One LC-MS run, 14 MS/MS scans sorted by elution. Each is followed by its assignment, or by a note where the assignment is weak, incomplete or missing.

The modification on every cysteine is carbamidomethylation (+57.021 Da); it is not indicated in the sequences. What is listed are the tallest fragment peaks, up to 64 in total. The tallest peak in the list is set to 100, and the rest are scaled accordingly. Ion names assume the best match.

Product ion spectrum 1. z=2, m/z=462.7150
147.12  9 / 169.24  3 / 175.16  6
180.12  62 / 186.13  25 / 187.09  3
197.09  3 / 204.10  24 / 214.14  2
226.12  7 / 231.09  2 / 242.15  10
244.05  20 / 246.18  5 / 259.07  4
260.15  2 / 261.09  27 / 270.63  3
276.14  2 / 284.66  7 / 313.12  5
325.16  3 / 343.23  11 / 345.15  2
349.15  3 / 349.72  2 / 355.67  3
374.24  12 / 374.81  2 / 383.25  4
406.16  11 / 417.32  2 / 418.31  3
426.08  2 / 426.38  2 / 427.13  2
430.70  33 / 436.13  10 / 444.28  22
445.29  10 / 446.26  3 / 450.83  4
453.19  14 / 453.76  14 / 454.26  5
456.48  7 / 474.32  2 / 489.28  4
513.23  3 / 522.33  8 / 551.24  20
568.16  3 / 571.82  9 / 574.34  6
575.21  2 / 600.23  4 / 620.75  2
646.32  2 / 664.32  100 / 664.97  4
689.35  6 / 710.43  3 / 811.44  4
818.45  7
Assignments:
* 175.16 = y1+ +R
* 436.13 = y3+ +NM(+15.99)
* 551.24 = y4+ +D
* 276.14 = y4++
* 664.32 = y5+ +L
* 811.44 = y6+ +M(+15.99)
* 406.16 = y6++
* 261.09 = b2+ +LM(+15.99)
* 374.24 = b3+ +L
* 489.28 = b4+ +D
* 646.32 = y5-H2O+
* 453.76 = precursor-H2O++
Suggested sequence: LM(+15.99)LDNM(+15.99)R
ID confidence: very strong, 99%
Modified residues: oxidation on M2 and oxidation on M6 | Theoretical neutral mass: 923.4205 Da

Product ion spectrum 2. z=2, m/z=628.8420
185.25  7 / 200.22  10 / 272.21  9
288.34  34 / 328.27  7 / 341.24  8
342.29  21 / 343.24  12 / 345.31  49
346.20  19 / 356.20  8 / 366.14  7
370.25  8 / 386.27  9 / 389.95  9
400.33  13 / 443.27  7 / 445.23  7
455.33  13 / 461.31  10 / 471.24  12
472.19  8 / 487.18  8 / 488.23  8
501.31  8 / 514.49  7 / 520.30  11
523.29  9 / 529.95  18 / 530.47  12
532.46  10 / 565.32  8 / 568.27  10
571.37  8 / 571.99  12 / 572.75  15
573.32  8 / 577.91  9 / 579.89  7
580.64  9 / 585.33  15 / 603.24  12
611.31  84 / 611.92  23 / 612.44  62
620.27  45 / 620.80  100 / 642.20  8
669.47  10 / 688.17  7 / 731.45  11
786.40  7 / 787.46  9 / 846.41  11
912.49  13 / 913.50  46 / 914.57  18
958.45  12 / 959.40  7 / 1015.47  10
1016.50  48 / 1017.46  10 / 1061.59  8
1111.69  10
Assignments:
* 345.31 = y3+ +PTK
* 786.40 = y8+
* 958.45 = y10+ +GD
* 1015.47 = y11+ +G
* 356.20 = b4+
* 471.24 = b5+ +D
* 912.49 = b10+
* 620.27 = precursor-H2O++
* 620.80 = precursor-NH3++
* 959.40 = y10+ iso1
Suggested sequence: LKGGDVAGVDPTK
ID confidence: strong, 90%
Modified residues: none | Theoretical neutral mass: 1255.6772 Da

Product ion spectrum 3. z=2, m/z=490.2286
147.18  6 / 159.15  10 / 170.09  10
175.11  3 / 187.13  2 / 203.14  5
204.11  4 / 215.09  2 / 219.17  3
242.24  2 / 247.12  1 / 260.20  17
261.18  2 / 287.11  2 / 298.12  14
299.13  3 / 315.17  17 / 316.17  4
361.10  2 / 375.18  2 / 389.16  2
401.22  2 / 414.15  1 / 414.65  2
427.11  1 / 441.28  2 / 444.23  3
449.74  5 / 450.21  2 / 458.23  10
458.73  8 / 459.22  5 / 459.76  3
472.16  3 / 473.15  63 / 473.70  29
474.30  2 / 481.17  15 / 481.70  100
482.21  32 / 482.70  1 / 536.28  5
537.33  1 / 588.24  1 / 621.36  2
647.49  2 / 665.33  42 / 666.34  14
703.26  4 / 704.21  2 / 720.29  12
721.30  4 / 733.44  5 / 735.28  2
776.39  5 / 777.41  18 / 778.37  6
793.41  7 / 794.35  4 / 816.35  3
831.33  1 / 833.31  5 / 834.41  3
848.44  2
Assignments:
* 147.18 = y1+ +K
* 260.20 = y2+ +I
* 389.16 = y3+ +E
* 536.28 = y4+ +M(+15.99)
* 665.33 = y5+ +E
* 793.41 = y6+ +Q
* 315.17 = b2+ +WQ
* 444.23 = b3+ +E
* 720.29 = b5+ +M(+15.99)E
* 833.31 = b6+ +I
* 242.24 = y2-H2O+
* 776.39 = y6-NH3+
* 298.12 = b2-NH3+
* 703.26 = b5-NH3+
* 816.35 = b6-NH3+
* 287.11 = a2+
* 481.17 = precursor-H2O++
* 482.21 = precursor-NH3++
* 537.33 = y4+ iso1
* 666.34 = y5+ iso1
* 704.21 = b5-NH3+ iso1
* 721.30 = b5+ iso1
* 794.35 = y6+ iso1
Suggested sequence: WQEM(+15.99)EIK
ID confidence: very strong, 99%
Modified residues: oxidation on M4 | Theoretical neutral mass: 978.4481 Da

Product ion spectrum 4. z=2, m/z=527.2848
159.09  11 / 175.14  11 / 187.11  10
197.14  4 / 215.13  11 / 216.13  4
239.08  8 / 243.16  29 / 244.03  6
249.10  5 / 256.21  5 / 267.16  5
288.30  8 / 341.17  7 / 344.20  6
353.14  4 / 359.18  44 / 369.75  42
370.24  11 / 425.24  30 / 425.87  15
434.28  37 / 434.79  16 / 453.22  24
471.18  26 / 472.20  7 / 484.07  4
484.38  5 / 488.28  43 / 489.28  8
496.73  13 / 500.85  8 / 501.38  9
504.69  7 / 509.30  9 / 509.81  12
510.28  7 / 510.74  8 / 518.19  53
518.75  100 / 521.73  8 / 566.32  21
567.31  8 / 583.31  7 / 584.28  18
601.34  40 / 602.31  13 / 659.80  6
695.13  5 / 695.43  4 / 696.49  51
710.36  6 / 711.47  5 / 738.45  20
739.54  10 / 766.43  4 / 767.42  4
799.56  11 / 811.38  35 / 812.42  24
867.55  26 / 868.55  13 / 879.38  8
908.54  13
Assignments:
* 175.14 = y1+ +R
* 359.18 = y3+ +AL
* 488.28 = y4+ +E
* 601.34 = y5+ +L
* 738.45 = y6+ +H
* 369.75 = y6++
* 867.55 = y7+ +E
* 434.28 = y7++
* 187.11 = b2+ +SV
* 453.22 = b4+ +EH
* 566.32 = b5+ +L
* 695.43 = b6+ +E
* 766.43 = b7+ +A
* 879.38 = b8+ +L
* 341.17 = y3-H2O+
* 583.31 = y5-H2O+
* 159.09 = a2+
* 425.24 = a4+ or y7-H2O++
* 518.75 = precursor-H2O++
* 489.28 = y4+ iso1
* 567.31 = b5+ iso1
* 602.31 = y5+ iso1
* 739.54 = y6+ iso1
* 868.55 = y7+ iso1
Suggested sequence: SVEHLEALR
ID confidence: very strong, 99%
Modified residues: none | Theoretical neutral mass: 1052.5615 Da

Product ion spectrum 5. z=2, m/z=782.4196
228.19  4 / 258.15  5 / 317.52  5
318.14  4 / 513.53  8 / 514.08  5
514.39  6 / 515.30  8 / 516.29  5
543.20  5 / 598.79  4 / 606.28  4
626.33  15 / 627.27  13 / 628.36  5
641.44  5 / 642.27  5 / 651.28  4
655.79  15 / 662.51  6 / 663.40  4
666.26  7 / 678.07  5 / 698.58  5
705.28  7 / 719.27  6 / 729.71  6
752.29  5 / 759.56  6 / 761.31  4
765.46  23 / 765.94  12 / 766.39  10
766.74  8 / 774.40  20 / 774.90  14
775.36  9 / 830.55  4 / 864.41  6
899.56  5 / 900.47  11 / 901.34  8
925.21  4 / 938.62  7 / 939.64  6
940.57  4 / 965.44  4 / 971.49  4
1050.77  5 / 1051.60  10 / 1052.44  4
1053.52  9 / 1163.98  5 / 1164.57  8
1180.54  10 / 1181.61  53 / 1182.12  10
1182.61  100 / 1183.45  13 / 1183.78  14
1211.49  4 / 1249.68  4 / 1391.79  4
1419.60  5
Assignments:
* 626.33 = y5+
* 899.56 = y8+ +ASD
* 1180.54 = y11+ +PLA
* 938.62 = b10+
* 258.15 = y2-NH3+
* 228.19 = a3+
* 774.40 = precursor-NH3++
Suggested sequence: GVVKPLAASDYSTQK
ID confidence: weak, 60%

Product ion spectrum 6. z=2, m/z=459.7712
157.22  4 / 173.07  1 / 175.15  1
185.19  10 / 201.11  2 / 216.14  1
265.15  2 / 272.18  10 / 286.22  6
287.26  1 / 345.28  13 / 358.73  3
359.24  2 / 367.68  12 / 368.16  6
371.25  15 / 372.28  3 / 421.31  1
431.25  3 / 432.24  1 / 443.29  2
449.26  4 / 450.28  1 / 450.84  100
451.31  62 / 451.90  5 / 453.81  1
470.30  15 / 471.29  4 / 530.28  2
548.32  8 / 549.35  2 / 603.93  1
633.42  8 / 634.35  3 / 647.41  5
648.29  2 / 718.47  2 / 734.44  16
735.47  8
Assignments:
* 175.15 = y1+ +R
* 272.18 = y2+ +P
* 371.25 = y3+ +V
* 470.30 = y4+ +V
* 633.42 = y5+ +Y
* 734.44 = y6+ +T
* 367.68 = y6++
* 185.19 = b2+ +LA
* 286.22 = b3+ +T
* 449.26 = b4+ +Y
* 548.32 = b5+ +V
* 647.41 = b6+ +V
* 358.73 = y6-H2O++
* 431.25 = b4-H2O+
* 450.84 = precursor-H2O++
* 372.28 = y3+ iso1
* 432.24 = b4-H2O+ iso1
* 450.28 = b4+ iso1
* 471.29 = y4+ iso1
* 549.35 = b5+ iso1
* 634.35 = y5+ iso1
* 648.29 = b6+ iso1
* 735.47 = y6+ iso1
Suggested sequence: LATYVVPR
ID confidence: very strong, 99%
Modified residues: none | Theoretical neutral mass: 917.5335 Da

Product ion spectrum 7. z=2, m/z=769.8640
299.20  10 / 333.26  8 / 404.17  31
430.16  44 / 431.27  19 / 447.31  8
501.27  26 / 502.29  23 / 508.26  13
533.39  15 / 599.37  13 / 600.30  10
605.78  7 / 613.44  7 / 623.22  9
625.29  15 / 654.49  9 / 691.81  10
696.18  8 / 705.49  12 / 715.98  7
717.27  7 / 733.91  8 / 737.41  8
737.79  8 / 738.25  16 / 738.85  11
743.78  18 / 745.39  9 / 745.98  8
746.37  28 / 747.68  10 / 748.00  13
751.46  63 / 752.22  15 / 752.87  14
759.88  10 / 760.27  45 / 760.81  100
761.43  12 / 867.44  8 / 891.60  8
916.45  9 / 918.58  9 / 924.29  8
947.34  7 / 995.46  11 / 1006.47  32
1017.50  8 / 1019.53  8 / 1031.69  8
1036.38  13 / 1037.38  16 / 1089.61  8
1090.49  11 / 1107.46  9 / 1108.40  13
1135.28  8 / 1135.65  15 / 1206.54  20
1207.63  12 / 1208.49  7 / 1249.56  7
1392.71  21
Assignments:
* 333.26 = y3+ +GEK
* 404.17 = y4+ +A
* 533.39 = y5+ +E
* 918.58 = y8+ +NRD
* 1031.69 = y9+ +L
* 1249.56 = y11+ +FA
* 625.29 = y11++
* 508.26 = b5+
* 891.60 = b8+ +LNR
* 1006.47 = b9+ +D
* 1135.65 = b10+ +E
* 1206.54 = b11+ +A
* 1392.71 = b13+ +GE
* 717.27 = b7-H2O+
* 760.81 = precursor-H2O++
* 1207.63 = b11+ iso1
Suggested sequence: TGMFALNRDEAGEK
ID confidence: very strong, 99%
Modified residues: none | Theoretical neutral mass: 1537.7195 Da

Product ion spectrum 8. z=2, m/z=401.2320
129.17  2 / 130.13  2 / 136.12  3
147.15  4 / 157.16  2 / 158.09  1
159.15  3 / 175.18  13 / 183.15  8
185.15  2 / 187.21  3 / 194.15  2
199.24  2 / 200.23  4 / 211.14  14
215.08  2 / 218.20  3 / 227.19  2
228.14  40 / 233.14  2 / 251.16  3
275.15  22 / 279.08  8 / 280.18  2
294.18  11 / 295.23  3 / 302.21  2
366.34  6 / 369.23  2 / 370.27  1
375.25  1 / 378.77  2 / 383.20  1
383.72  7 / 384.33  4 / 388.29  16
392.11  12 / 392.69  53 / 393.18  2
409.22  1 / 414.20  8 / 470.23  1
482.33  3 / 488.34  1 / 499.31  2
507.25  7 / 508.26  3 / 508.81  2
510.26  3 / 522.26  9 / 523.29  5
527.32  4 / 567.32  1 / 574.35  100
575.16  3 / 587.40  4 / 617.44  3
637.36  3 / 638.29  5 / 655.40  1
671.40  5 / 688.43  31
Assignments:
* 147.15 = y1+ +K
* 218.20 = y2+ +A
* 275.15 = y3+ +G
* 388.29 = y4+ +L
* 574.35 = y5+ +W
* 688.43 = y6+ +N
* 228.14 = b2+ +LN
* 414.20 = b3+ +W
* 527.32 = b4+ +L
* 130.13 = y1-NH3+
* 671.40 = y6-NH3+
* 211.14 = b2-NH3+
* 510.26 = b4-NH3+
* 637.36 = b6-H2O+
* 638.29 = b6-NH3+
* 392.69 = precursor-H2O++
* 159.15 = imm W
* 575.16 = y5+ iso1
Suggested sequence: LNWLGAK
ID confidence: very strong, 99%
Modified residues: none | Theoretical neutral mass: 800.4545 Da

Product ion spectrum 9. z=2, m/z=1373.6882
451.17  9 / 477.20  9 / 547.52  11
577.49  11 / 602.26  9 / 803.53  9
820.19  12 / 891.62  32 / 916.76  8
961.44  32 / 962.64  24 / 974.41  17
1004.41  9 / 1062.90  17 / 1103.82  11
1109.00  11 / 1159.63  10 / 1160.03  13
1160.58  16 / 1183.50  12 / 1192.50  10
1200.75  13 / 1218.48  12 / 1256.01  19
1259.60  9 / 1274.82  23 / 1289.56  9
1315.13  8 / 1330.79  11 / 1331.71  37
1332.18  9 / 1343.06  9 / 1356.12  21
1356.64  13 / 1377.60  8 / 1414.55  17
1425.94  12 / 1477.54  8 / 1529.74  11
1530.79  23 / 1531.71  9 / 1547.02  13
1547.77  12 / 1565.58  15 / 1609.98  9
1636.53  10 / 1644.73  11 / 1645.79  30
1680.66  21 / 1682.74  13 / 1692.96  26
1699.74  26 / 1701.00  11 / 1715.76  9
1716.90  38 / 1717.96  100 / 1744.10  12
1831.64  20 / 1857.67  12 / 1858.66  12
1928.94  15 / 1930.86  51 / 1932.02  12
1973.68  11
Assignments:
* 1330.79 = y13+
* 1716.90 = y17+
* 1831.64 = y18+ +D
* 1930.86 = y19+ +V
* 1529.74 = b15+
* 1644.73 = b16+ +D
* 1699.74 = y17-NH3+
* 1183.50 = b12-H2O+
* 602.26 = a6+
* 1932.02 = y19+ iso1
Suggested sequence: TQTVTVADVDGNSKLDVIAGNTGQTNK
ID confidence: strong, 90%
Modified residues: none | Theoretical neutral mass: 2745.3781 Da

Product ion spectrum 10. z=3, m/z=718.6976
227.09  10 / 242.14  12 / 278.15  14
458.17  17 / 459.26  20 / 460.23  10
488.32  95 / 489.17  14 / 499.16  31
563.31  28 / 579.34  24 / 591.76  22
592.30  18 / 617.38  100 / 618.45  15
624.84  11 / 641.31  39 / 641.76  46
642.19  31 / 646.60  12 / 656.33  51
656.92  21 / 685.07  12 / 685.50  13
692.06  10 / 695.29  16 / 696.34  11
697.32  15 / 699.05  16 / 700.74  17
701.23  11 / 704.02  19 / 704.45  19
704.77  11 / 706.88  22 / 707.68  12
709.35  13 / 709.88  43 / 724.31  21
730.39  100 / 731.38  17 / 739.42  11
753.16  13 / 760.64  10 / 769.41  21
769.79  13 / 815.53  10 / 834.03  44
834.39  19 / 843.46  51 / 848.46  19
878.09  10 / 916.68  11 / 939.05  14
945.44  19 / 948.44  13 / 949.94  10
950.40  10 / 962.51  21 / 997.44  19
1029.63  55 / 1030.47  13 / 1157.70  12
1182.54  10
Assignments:
* 278.15 = y2+ +MK
* 488.32 = y4+ +PL
* 617.38 = y5+ +E
* 730.39 = y6+ +L
* 843.46 = y7+ +L
* 1029.63 = y9+ +GE
* 1157.70 = y10+ +Q
* 579.34 = y10++
* 997.44 = b9+
* 499.16 = b9++
* 563.31 = b10++ +Q
* 1182.54 = b11+ +G
* 591.76 = b11++
* 656.33 = b12++ +E
* 769.41 = b14++ +LL
* 834.03 = b15++ +E
* 704.02 = b13-H2O++
* 489.17 = y4+ iso1
* 618.45 = y5+ iso1
* 731.38 = y6+ iso1
* 1030.47 = y9+ iso1
Suggested sequence: YPSHAEALQQGELLEPLMK
ID confidence: very strong, 99%
Modified residues: none | Theoretical neutral mass: 2153.0827 Da

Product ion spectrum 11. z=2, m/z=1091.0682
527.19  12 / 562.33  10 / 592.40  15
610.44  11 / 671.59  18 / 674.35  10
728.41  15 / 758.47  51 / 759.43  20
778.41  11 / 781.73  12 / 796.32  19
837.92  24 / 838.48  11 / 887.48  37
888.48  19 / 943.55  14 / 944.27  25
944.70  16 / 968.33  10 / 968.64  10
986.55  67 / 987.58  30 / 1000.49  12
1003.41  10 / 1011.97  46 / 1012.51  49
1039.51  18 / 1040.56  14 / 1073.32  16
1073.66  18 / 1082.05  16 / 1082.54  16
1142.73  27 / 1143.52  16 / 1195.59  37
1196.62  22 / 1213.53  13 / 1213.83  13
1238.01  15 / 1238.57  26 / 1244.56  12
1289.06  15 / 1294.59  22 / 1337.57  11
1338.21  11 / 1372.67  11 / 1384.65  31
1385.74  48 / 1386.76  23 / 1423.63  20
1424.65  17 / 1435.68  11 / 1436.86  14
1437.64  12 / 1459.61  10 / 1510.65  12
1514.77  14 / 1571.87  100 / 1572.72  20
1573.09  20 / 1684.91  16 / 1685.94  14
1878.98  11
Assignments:
* 671.59 = y7+
* 758.47 = y8+ +S
* 887.48 = y9+ +E
* 986.55 = y10+ +V
* 1142.73 = y12+ +GV
* 1213.83 = y13+ +A
* 1385.74 = y15+ +GD
* 1514.77 = y16+ +E
* 1571.87 = y17+ +G
* 1684.91 = y18+ +I
* 1012.51 = y22++
* 610.44 = b7+
* 796.32 = b9+ +GE
* 968.33 = b11+ +GD
* 1039.51 = b12+ +A
* 1195.59 = b14+ +GV
* 1294.59 = b15+ +V
* 1423.63 = b16+ +E
* 1510.65 = b17+ +S
* 1878.98 = b21+
* 592.40 = b7-H2O+
* 778.41 = b9-H2O+
* 1082.05 = precursor-H2O++
* 759.43 = y8+ iso1
* 888.48 = y9+ iso1
* 987.58 = y10+ iso1
* 1040.56 = b12+ iso1
* 1196.62 = b14+ iso1
* 1386.76 = y15+ iso1
* 1424.65 = b16+ iso1
* 1572.72 = y17+ iso1
* 1685.94 = y18+ iso1
Suggested sequence: ASPLGAIGEGDAGVVESPTGLGVK
ID confidence: very strong, 99%
Modified residues: none | Theoretical neutral mass: 2180.1325 Da

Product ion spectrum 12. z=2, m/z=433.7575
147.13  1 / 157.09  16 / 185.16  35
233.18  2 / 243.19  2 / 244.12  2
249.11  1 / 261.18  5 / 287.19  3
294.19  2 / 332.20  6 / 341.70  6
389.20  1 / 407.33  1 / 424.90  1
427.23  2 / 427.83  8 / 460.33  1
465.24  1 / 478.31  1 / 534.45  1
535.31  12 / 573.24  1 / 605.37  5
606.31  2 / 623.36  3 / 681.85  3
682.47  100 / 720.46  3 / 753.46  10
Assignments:
* 147.13 = y1+ +K
* 294.19 = y2+ +F
* 407.33 = y3+ +L
* 535.31 = y5+ +GA
* 682.47 = y6+ +F
* 341.70 = y6++
* 753.46 = y7+ +A
* 185.16 = b2+ +LA
* 332.20 = b3+ +F
* 720.46 = b7+
* 157.09 = a2+
Suggested sequence: LAFGALFK
ID confidence: very strong, 99%
Modified residues: none | Theoretical neutral mass: 865.5062 Da

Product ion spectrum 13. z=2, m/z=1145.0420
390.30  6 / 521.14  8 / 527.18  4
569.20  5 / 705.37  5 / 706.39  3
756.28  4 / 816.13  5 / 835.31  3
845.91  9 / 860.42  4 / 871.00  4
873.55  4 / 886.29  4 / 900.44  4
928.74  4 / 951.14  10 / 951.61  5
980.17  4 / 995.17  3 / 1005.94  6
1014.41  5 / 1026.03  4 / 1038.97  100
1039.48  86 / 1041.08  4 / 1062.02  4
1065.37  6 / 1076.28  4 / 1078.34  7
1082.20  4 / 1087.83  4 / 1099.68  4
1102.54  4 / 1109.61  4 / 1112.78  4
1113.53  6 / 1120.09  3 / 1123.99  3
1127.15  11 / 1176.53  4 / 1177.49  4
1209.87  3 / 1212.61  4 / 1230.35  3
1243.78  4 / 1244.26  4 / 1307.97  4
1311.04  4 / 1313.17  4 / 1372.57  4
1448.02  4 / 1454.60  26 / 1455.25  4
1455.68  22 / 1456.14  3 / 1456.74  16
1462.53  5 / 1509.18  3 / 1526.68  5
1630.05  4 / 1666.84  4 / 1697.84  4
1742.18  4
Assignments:
* 390.30 = y4+
* 705.37 = y7+ +ISD
* 1078.34 = y10+ +EED
* 1462.53 = y14+
* 1038.97 = y19++
* 1697.84 = b15+
Suggested sequence: VLPPEQYEGVVEEDISDAGSR
ID confidence: strong, 90%
Modified residues: none | Theoretical neutral mass: 2288.0808 Da

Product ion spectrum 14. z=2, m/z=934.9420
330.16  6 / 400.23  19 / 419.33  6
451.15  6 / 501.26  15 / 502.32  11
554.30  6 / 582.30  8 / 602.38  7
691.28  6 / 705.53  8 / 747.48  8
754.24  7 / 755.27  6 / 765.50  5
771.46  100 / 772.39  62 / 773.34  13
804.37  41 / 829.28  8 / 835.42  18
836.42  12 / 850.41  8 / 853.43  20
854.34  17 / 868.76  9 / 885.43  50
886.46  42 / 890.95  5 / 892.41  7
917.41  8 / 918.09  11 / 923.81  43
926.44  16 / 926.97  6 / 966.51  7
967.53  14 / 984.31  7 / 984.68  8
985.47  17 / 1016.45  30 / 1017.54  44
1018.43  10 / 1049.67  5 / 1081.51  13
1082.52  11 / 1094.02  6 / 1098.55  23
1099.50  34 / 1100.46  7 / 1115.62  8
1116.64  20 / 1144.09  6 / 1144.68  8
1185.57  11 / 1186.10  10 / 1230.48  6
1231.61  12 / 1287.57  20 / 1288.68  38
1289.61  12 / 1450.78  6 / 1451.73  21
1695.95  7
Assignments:
* 502.32 = y4+
* 771.46 = y7+ +PGD
* 885.43 = y8+ +N
* 1016.45 = y9+ +M
* 1115.62 = y10+ +V
* 1230.48 = y11+ +D
* 1287.57 = y12+ +G
* 1450.78 = y13+ +Y
* 419.33 = b4+
* 582.30 = b5+ +Y
* 853.43 = b8+ +GDV
* 984.31 = b9+ +M
* 1098.55 = b10+ +N
* 330.16 = b3-H2O+
* 835.42 = b8-H2O+
* 966.51 = b9-H2O+
* 1081.51 = b10-NH3+
* 554.30 = a5+
* 772.39 = y7+ iso1
* 836.42 = b8-H2O+ iso1
Suggested sequence: LSFAYGDVMNPGDDLVR
ID confidence: very strong, 99%
Modified residues: none | Theoretical neutral mass: 1867.8774 Da

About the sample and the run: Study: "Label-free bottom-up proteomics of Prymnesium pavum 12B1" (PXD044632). Sample species: Prymnesium parvum. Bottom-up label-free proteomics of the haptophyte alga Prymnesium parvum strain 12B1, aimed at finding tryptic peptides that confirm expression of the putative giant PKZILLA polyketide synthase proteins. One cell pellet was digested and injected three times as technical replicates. Recorded for this sample: strain: 12B1; material: lyophilized cell pellet; extract: tryptic peptides (urea/SDS lysate). The proteins had been digested by trypsin. Spectra from Orbitrap Fusion, fragmentation method CID. Fragment tolerance: 0.5 m/z.